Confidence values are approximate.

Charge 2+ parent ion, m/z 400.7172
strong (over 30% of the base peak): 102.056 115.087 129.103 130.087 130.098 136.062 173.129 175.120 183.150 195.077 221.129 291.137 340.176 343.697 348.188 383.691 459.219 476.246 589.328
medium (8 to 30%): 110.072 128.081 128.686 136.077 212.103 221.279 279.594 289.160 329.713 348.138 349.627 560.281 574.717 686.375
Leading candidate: NPIQGGSK (prob. 99%)
Calculated monoisotopic mass: 799.4188 Da; Precursor mass error: +1.3 ppm; Share of listed intensity explained: 36%; Order not shown by the fragments: G5-K8
Peaks accounted for: 129.103 [y(1)-H2O], 130.087 [y(1)-NH3], 195.077 [b(2)-NH3], 212.103 [b(2)], 343.697 [y(7)^2], 348.188 [y(4)], 459.219 [y(5)-NH3], 476.246 [y(5)], 589.328 [y(6)], 686.375 [y(7)]

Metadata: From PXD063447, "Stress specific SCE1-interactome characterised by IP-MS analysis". The biological material was derived from Arabidopsis thaliana. Sample details: material: root culture anti-GFP immunoprecipitate; genotype: pMDS1-SHR (GFP negative control line). Digested with trypsin. The peptides were measured on Q Exactive.